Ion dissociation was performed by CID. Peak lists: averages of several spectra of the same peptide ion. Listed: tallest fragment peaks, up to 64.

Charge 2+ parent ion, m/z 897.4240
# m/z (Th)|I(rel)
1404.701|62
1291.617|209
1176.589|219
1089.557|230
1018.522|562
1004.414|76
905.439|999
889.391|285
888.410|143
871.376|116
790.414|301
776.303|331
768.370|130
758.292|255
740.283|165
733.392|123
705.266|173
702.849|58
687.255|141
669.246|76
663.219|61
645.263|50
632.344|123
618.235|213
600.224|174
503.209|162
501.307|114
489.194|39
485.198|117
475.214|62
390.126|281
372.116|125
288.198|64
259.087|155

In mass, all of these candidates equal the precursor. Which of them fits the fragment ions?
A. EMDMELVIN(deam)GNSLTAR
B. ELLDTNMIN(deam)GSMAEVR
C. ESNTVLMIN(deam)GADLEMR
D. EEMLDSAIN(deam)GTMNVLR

EEMLDSAIN(deam)GTMNVLR (D). Matched b and y ions: 0 for A, 0 for B, 0 for C and 21 for D.

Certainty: secure
Peaks accounted for: 288.198 y2 +LR, 501.307 y4 +NV, 632.344 y5 +M, 733.392 y6 +T, 790.414 y7 +G, 905.439 y8 +N(deam), 1018.522 y9 +I, 1089.557 y10 +A, 1176.589 y11 +S, 1291.617 y12 +D, 1404.701 y13 +L, 702.849 y13^2+, 768.370 y14^2+ +M, 259.087 b2 +EE, 390.126 b3 +M, 503.209 b4 +L, 618.235 b5 +D, 705.266 b6 +S, 776.303 b7 +A, 889.391 b8 +I, 1004.414 b9 +N(deam), 372.116 b3-H2O, 485.198 b4-H2O, 600.224 b5-H2O, 687.255 b6-H2O, 758.292 b7-H2O, 871.376 b8-H2O, 475.214 a4, 888.410 parent-H2O^2+, 489.194 internal-EMLD